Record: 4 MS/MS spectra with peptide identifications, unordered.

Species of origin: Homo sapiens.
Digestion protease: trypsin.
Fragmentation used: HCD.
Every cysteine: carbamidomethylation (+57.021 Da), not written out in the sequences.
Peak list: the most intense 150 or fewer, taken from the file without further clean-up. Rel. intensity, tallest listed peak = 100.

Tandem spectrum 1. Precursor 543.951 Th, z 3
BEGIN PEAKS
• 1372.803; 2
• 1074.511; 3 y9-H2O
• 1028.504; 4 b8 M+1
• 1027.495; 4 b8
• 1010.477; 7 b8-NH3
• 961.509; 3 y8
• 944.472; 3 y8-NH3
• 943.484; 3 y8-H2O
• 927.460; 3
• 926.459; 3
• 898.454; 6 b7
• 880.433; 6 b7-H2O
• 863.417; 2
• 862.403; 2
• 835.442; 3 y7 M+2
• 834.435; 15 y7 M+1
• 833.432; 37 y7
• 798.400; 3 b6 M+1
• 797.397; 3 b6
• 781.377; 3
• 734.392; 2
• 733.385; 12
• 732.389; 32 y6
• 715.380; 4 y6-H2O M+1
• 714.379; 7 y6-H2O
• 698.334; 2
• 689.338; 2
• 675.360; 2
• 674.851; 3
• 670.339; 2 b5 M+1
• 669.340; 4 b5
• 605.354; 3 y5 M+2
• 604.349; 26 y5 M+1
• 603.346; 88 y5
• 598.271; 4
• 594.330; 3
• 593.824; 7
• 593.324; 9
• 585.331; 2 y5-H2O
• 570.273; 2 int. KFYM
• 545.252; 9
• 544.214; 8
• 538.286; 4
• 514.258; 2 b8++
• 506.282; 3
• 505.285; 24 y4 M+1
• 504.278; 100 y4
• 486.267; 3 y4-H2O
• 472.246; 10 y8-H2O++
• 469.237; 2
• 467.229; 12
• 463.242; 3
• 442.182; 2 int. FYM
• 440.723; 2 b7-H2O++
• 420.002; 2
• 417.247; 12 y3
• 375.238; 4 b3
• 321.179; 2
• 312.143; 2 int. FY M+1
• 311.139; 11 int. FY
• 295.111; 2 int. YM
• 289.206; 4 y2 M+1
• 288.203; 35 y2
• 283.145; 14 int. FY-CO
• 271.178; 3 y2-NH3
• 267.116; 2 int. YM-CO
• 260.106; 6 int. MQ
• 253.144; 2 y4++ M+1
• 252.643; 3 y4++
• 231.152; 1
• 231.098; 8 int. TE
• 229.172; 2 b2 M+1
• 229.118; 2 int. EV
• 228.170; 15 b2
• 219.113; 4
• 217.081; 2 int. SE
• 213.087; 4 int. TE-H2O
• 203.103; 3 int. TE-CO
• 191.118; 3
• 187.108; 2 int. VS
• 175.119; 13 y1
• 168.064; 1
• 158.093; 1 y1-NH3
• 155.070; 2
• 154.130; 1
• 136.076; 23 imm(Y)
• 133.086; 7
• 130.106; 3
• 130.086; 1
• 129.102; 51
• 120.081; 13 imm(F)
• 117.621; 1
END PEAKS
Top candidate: VKFYMQTEVSELR (almost certain)
Bonds covered: 10 of 12; Taxon: Homo sapiens; Precursor neutral mass: 1628.831 Da

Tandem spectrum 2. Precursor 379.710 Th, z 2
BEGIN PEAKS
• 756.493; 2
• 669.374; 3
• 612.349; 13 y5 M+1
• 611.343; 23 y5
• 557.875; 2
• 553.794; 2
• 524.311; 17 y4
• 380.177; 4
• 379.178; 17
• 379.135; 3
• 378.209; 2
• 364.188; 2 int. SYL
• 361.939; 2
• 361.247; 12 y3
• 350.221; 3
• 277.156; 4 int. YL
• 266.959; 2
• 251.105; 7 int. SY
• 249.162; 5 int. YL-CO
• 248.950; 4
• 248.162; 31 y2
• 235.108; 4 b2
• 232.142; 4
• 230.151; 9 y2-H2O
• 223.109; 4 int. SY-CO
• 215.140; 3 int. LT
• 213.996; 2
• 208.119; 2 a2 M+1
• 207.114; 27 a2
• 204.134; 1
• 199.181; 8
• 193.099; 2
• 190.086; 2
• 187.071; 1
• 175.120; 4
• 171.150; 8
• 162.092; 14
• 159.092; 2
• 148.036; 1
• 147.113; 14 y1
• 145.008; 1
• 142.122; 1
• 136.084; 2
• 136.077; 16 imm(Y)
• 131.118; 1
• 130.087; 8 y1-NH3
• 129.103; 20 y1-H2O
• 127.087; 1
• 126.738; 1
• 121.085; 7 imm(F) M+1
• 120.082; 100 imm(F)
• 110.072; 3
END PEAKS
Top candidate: FSYLTK (almost certain)
Bonds covered: 5 of 5; Precursor neutral mass: 757.405 Da

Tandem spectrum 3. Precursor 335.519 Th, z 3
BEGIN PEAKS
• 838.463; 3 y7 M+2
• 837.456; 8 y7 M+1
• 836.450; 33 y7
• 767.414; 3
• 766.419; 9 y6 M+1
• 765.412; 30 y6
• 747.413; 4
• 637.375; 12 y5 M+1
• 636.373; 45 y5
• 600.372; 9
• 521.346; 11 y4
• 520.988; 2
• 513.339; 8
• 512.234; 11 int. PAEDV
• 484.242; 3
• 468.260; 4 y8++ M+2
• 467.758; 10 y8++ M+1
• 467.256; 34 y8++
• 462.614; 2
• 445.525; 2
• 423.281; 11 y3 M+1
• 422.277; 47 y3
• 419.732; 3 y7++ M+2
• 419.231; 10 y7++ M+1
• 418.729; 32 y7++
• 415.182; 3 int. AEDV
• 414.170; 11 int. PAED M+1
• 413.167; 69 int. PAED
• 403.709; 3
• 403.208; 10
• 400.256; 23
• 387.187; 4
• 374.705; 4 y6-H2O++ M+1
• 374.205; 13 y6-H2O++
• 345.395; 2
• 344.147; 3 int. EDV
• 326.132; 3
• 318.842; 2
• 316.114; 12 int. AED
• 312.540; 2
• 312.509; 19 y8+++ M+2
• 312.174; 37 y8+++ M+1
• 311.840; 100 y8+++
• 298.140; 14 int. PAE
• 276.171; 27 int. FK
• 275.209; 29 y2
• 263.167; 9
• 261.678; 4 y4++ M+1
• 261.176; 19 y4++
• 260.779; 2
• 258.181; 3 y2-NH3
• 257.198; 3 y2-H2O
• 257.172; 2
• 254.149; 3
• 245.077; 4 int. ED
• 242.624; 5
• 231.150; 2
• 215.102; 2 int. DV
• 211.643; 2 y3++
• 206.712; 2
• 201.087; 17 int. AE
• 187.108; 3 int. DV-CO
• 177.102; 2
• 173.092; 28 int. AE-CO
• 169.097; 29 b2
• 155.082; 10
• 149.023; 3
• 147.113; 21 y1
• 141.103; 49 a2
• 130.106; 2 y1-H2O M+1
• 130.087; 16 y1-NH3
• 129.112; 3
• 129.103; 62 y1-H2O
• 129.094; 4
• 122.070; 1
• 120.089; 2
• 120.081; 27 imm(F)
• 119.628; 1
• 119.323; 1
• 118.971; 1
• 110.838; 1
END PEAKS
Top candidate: APAEDVFKK (almost certain)
Bonds covered: 8 of 8; Taxon: Homo sapiens; Precursor neutral mass: 1003.535 Da

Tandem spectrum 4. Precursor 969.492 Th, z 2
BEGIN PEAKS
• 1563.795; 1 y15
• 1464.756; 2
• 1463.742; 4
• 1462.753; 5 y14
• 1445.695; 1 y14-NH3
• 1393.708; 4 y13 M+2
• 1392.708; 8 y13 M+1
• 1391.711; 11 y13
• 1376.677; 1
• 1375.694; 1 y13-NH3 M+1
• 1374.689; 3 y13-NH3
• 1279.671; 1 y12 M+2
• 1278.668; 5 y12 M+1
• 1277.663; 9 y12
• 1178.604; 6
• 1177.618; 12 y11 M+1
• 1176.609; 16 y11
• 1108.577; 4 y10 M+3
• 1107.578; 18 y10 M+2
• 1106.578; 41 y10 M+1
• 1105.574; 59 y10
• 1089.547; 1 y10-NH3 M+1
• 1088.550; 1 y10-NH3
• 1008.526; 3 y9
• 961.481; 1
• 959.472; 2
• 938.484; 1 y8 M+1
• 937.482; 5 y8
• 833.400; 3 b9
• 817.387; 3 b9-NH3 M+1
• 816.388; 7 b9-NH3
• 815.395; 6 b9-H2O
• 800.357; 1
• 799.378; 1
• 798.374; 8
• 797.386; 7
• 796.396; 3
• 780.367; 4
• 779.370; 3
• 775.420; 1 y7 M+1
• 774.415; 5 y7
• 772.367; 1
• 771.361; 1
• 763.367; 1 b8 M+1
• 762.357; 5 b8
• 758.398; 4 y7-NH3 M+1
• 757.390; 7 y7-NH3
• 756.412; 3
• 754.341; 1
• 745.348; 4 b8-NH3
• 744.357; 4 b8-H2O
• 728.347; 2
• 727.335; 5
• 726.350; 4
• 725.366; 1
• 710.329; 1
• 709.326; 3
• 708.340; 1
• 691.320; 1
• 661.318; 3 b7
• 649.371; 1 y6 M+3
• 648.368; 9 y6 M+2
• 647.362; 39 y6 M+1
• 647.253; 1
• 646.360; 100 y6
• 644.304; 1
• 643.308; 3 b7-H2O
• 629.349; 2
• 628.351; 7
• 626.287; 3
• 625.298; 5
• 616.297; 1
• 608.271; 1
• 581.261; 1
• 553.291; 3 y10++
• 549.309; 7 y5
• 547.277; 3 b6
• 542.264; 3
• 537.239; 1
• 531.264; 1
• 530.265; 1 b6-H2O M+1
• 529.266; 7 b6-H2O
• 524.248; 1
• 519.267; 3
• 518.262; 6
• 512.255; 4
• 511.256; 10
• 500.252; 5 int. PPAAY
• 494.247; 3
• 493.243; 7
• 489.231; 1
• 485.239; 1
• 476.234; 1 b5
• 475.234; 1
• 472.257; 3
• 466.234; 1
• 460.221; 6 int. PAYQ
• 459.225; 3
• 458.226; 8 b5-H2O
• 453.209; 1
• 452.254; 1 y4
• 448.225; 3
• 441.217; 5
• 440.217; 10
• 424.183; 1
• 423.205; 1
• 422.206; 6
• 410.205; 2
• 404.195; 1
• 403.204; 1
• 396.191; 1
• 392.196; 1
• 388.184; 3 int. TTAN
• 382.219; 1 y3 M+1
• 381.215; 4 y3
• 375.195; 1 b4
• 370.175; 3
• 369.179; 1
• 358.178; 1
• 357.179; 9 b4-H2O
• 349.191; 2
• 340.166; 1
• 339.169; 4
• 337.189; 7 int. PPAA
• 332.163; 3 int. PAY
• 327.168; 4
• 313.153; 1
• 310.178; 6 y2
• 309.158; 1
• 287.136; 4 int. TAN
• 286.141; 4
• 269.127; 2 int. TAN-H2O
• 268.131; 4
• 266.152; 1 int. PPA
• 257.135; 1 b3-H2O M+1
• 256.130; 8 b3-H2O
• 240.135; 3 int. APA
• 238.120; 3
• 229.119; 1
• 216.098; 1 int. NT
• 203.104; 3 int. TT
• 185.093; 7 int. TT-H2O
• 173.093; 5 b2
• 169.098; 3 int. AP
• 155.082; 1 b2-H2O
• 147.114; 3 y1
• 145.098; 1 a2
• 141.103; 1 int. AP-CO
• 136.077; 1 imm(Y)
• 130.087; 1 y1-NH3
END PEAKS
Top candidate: ATTTTANTAPAYQPPAAYK (almost certain)
Bonds covered: 16 of 18; Taxon: Homo sapiens; Precursor neutral mass: 1936.969 Da